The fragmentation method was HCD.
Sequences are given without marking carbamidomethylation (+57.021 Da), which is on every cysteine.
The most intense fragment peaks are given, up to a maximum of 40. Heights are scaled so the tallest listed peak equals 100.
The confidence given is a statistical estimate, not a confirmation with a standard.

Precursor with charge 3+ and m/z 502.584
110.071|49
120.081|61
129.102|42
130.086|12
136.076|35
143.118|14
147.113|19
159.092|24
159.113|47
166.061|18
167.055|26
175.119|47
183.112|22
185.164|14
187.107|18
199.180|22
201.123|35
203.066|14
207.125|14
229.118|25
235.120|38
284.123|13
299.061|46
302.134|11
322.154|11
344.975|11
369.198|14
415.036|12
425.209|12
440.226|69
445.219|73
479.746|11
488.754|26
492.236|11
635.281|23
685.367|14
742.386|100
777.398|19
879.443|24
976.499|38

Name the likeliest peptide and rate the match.
1. IDSVDPHGFISYR - 99%

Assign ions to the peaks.
742.386: y6, 440.226: y7++, 120.081: immonium F, 110.071: immonium H, 159.113: SV-CO internal, 175.119: y1, 235.120: PH internal, 976.499: y8, 136.076: immonium Y, 201.123: a2, 488.754: y8++, 229.118: b2, 879.443: y7, 187.107: SV internal, 685.367: y5, 203.066: DS internal, 207.125: PH-CO internal, 284.123: DSV-H2O internal, 425.209: y3, 302.134: DSV internal, 479.746: y8-H2O++

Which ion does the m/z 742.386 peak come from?
The identity of the m/z 742.386 peak is y6: the last 6 residues (GFISYR), charge 1+.

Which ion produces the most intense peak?
At m/z 742.386 the ion is y6, which denotes the last 6 residues (GFISYR), charge 1+.